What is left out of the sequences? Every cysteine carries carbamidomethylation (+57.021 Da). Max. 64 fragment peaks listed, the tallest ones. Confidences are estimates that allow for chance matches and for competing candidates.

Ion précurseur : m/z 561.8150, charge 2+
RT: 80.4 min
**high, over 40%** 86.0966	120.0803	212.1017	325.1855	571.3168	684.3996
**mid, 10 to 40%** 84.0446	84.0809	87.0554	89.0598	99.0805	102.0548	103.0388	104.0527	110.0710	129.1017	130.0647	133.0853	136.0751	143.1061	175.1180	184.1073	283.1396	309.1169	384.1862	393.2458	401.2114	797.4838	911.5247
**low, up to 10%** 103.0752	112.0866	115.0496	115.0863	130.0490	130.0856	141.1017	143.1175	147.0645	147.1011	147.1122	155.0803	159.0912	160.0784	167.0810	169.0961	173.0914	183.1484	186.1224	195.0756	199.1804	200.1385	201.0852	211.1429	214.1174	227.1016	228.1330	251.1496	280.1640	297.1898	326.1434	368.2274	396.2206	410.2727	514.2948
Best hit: (carb)-APNLLGLPER, probability 70%; else something else, probability 30%
Observed mass: 1121.615 Da
Peak labels: 175.1180 = y1, 401.2114 = y3, 514.2948 = y4, 571.3168 = y5, 684.3996 = y6, 797.4838 = y7, 911.5247 = y8, 115.0496 = b1, 212.1017 = b2, 326.1434 = b3, 384.1862 = y3-NH3, 309.1169 = b3-NH3, 87.0554 = a1, 184.1073 = a2, 183.1484 = internal-LP-CO, 200.1385 = internal-NL-CO, 211.1429 = internal-LP, 227.1016 = internal-PE, 228.1330 = internal-NL, 325.1855 = internal-PNL, 84.0446 = imm E-H2O, 86.0966 = imm L/I, 102.0548 = imm E, 112.0866 = imm R-NH3

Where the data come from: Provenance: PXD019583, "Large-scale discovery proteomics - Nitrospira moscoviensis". The origin of the sample is Nitrospira moscoviensis. Sample details: run type: fraction series; strain: M-1; genome: NZ_CP011801.1; material: cells; medium: NOB mineral salts medium with nitrite; setting: membrane bioreactor, steady state; extract: soluble protein fraction, high pH reversed-phase fractionated; fraction: high pH fraction 6. The proteins underwent trypsin digestion. Analysis was carried out on Q Exactive.